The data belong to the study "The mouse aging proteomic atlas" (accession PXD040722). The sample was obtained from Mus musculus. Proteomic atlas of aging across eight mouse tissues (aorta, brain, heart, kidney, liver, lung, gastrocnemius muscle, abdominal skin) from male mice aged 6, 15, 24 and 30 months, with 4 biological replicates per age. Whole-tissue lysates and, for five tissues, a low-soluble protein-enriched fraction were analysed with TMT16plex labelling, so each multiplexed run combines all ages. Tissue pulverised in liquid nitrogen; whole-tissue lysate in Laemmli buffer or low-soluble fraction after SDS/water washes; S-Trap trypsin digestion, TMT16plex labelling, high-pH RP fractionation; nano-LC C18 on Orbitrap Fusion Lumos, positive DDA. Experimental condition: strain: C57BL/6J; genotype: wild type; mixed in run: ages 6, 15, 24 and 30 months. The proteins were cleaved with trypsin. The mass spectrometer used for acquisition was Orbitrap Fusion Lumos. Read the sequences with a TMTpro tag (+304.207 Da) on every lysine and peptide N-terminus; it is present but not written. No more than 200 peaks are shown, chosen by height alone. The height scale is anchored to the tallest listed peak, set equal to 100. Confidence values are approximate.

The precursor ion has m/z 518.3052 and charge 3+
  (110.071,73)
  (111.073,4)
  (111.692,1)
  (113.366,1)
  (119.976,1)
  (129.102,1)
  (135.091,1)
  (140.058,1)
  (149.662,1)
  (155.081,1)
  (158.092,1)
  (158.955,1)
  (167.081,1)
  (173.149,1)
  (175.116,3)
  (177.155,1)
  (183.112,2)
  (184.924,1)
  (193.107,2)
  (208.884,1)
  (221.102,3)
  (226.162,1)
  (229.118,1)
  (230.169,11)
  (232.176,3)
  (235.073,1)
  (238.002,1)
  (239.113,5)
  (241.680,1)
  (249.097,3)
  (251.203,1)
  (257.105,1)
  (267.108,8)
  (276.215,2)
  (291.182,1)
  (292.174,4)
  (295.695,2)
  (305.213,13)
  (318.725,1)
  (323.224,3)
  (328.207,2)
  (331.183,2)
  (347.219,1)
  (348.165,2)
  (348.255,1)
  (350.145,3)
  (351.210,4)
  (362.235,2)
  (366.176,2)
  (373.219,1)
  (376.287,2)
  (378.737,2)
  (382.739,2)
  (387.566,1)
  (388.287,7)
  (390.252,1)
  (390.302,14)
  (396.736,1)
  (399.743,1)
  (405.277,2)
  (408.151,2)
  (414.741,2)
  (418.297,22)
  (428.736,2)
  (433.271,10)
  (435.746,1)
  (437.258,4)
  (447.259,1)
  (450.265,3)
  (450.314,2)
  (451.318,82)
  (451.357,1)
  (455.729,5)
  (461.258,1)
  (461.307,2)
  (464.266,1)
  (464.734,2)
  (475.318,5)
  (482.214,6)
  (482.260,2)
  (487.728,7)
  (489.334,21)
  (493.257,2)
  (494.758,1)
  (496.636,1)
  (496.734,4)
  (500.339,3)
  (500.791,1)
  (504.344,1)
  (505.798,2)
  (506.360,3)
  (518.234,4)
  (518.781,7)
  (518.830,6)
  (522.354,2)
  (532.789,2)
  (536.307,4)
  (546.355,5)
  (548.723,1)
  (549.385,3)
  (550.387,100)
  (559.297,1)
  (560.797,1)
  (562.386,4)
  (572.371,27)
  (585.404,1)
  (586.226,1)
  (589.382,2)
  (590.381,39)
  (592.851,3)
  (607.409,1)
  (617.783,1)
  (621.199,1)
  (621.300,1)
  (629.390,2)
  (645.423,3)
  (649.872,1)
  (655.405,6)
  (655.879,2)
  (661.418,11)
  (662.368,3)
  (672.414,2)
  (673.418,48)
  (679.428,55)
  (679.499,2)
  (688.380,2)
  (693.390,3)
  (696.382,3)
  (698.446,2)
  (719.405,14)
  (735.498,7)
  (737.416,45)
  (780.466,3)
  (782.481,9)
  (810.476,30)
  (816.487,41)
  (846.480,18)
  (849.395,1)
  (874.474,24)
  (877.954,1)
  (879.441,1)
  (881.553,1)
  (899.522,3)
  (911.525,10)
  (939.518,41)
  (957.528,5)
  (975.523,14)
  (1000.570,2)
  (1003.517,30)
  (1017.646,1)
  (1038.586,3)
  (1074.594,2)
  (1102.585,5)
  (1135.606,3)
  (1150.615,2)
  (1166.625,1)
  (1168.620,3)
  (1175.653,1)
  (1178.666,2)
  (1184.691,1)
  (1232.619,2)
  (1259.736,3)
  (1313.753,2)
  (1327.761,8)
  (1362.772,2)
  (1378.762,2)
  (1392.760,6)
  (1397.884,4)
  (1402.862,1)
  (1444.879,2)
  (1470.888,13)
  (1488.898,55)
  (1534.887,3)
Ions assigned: [(451.318, "y1"), (226.162, "y1 2+"), (550.387, "y2"), (679.428, "y3"), (816.487, "y4"), (482.260, "y5 2+"), (532.789, "y6 2+"), (1135.606, "y7"), (418.297, "b1"), (489.334, "b2"), (590.381, "b3"), (737.416, "b4"), (874.474, "b5"), (1003.517, "b6"), (1102.585, "b7"), (661.418, "y3-H2O"), (399.743, "y4-H2O 2+"), (899.522, "y5-CH4SO"), (450.265, "y5-CH4SO 2+"), (1000.570, "y6-CH4SO"), (500.791, "y6-CH4SO 2+"), (559.297, "y7-H2O 2+"), (572.371, "b3-H2O"), (673.418, "b4-CH4SO"), (719.405, "b4-H2O"), (810.476, "b5-CH4SO"), (428.736, "b5-H2O 2+"), (939.518, "b6-CH4SO"), (493.257, "b6-H2O 2+"), (1038.586, "b7-CH4SO"), (390.302, "a1"), (562.386, "a3"), (846.480, "a5"), (975.523, "a6"), (1074.594, "a7"), (229.118, "EV internal"), (239.113, "HE-CO internal"), (249.097, "HE-H2O internal"), (267.108, "HE internal"), (348.165, "HEV-H2O internal"), (366.176, "HEV internal"), (110.071, "immonium H"), (305.213, "whole tag"), (111.073, "immonium H isotope")]
Match: IATM(ox)HEVK
How sure: very strong, 99%
Elemental formula: C56[13C]14H119N13[15N]4O19S | Monoisotopic mass: 1551.8940 Da | Precursor mass error: -0.1 ppm | Backbone bonds with an ion: 7 of 7 | Protein: Elongation factor G, mitochondrial (Gfm1, Q8K0D5) | Taxon: Mus musculus | Precursor neutral mass: 1551.894 Da | Stretches of unproven order: none